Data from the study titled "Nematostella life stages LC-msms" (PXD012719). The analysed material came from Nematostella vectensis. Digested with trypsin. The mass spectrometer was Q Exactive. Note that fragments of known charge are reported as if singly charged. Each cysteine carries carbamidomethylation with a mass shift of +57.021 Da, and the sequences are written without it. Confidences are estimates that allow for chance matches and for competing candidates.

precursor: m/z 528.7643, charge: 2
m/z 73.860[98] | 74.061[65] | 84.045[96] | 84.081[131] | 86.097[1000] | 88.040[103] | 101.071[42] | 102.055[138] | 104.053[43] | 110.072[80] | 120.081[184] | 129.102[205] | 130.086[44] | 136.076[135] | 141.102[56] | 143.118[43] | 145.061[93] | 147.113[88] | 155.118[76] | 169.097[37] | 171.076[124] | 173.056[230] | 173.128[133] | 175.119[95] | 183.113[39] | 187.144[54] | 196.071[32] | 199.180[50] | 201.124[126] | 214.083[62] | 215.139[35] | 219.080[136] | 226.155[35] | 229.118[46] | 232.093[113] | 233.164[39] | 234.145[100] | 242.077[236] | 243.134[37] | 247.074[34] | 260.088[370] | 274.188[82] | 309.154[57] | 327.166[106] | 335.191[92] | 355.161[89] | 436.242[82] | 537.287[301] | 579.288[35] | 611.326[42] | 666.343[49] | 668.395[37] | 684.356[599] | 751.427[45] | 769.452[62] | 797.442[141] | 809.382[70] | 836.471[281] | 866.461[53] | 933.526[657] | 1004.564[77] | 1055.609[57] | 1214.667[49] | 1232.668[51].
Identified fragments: 147.113 [y1]; 234.145 [y2]; 335.191 [y3]; 436.242 [y4]; 537.287 [y5]; 684.356 [y6]; 797.442 [y7]; 173.056 [b2]; 260.088 [b3]; 129.102 [y1-H2O]; 130.086 [y1-NH3]; 666.343 [y6-H2O]; 866.461 [y8-H2O]; 242.077 [b3-H2O]; 355.161 [b4-H2O]; 88.040 [a1]; 145.061 [a2]; 232.093 [a3]; 173.128 [int(SL-CO)]; 183.113 [int(SL-H2O)]; 201.124 [int(SL)]; 74.061 [T immonium]; 84.081 [K-NH3 immonium]; 86.097 [L/I immonium]; 120.081 [F immonium]
Leading candidate: DGSLFTTTSK (99%)
Molecular formula: C45H73N11O18
Matched intensity: 58%
Backbone bonds with an ion: 8 of 9
Protein match: Coronin (NEMVEDRAFT_v1g12130, A7SAI2)
Residues: 183-192
Organism: Nematostella vectensis
Observed mass: 1055.514 Da
Stretches of unproven order: D1-G2